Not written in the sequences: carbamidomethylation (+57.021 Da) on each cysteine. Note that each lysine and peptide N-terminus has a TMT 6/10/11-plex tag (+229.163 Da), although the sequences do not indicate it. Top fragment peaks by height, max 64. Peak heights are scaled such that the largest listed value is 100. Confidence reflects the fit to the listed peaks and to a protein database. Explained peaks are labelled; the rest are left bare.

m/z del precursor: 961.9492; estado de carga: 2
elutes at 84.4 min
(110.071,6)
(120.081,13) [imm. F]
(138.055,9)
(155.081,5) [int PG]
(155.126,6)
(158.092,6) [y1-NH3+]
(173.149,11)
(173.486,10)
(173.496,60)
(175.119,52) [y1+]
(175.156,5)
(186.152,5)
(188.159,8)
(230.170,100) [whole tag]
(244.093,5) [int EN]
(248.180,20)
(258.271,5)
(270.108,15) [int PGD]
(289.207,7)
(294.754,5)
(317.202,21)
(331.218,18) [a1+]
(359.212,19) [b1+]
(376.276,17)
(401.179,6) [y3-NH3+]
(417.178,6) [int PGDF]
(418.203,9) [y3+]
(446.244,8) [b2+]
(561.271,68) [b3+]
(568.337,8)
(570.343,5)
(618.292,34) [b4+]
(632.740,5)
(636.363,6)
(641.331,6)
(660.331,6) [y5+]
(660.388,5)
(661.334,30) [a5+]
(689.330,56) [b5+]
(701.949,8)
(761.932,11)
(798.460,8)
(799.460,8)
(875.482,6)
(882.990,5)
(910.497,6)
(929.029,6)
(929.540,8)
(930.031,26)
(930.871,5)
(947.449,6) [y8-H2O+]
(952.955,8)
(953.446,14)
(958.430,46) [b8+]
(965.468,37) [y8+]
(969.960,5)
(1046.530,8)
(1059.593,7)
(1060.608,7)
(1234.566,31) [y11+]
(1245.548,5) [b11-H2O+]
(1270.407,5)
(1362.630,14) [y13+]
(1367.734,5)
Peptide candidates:
- ESDGAPGDFASLENER (near certain)
Modified residues: only the fixed ones | Molecular formula: C77[13C]4H124N21[15N]O32 | Bond coverage: 9 of 15 | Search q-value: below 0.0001 | Residues the ladder does not order: P6-D8, F9-S11, L12-E13, N14-E15

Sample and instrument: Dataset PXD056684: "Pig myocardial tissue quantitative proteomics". Derived from Sus scrofa domesticus. The digestion used trypsin. Tandem mass spectra were obtained on Orbitrap Fusion by means of HCD fragmentation.